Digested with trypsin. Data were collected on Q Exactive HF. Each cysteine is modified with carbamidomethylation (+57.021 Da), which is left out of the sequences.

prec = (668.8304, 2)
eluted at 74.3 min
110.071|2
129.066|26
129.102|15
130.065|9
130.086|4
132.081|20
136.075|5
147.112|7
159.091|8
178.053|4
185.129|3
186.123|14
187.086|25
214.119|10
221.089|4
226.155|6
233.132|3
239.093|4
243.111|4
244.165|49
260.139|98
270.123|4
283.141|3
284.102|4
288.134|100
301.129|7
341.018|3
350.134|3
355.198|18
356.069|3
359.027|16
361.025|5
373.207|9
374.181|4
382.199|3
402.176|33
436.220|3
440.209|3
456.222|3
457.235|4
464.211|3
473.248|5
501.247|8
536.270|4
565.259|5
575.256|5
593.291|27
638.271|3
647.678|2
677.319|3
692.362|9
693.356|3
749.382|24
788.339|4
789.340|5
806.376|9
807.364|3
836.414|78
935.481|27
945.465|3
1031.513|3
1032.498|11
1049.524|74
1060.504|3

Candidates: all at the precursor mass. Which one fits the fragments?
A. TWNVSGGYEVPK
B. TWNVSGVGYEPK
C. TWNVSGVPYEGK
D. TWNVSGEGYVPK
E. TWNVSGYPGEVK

B

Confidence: very strong, 99%
Fragment matches:
m/z 147.112: y1
m/z 244.165: y2
m/z 373.207: y3
m/z 536.270: y4
m/z 593.291: y5
m/z 692.362: y6
m/z 749.382: y7
m/z 836.414: y8
m/z 935.481: y9
m/z 1049.524: y10
m/z 288.134: b2
m/z 402.176: b3
m/z 501.247: b4
m/z 129.102: y1-H2O
m/z 130.086: y1-NH3
m/z 226.155: y2-H2O
m/z 355.198: y3-H2O
m/z 1031.513: y10-H2O
m/z 1032.498: y10-NH3
m/z 270.123: b2-H2O
m/z 260.139: a2
m/z 374.181: a3
m/z 473.248: a4
m/z 186.123: internal NV-CO
m/z 214.119: internal NV
m/z 301.129: internal WN
m/z 350.134: internal GYE
m/z 136.075: imm(Y)
m/z 159.091: imm(W)